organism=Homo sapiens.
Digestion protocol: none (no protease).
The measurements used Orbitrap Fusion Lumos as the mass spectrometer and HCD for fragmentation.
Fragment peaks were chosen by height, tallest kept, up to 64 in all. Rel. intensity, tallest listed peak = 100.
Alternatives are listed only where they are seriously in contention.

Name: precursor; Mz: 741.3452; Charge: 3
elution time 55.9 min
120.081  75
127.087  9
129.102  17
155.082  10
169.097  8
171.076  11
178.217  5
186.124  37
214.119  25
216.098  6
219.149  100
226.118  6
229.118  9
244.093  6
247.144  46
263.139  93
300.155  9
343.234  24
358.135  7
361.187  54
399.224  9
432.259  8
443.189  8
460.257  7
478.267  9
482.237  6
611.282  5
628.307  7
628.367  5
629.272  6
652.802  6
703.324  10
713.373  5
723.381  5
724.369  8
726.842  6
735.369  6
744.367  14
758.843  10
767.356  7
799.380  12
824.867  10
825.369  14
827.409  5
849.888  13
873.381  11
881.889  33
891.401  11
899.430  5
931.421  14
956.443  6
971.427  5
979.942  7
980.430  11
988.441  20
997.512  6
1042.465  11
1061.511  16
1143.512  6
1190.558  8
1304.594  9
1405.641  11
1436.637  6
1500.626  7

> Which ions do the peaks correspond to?
mz,ion
263.139,y2
478.267,y4
744.367,y6
891.401,y7
1061.511,y9
1190.558,y10
1304.594,y11
652.802,y11 2+
1405.641,y12
703.324,y12 2+
767.356,y13 2+
824.867,y14 2+
881.889,y15 2+
931.421,y16 2+
988.441,y17 2+
247.144,b2
361.187,b3
460.257,b4
827.409,y7-CH4SO
873.381,y7-H2O
997.512,y9-CH4SO
758.843,y13-NH3 2+
849.888,y15-CH4SO 2+
956.443,y17-CH4SO 2+
979.942,y17-NH3 2+
799.380,b7-H2O
1143.512,b10-H2O
219.149,a2
432.259,a4
186.124,internal VN-CO
214.119,internal VN
216.098,internal TN
244.093,internal DQ
300.155,internal EGI
358.135,internal NDQ
443.189,internal NVND
482.237,internal HESK
120.081,imm F
825.369,y14 2+ M+1

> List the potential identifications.
#1 FVNVNDQTNEGIM[Oxidation]HESKPF (confidence 99%)

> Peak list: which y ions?
y2, y4, y6, y7, y9, y10, y11, y12, y13, y14, y15, y16 and y17.

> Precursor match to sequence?
We calculate m/z 741.3443, so the error is +1.3 ppm.

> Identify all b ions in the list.
b2, b3 and b4.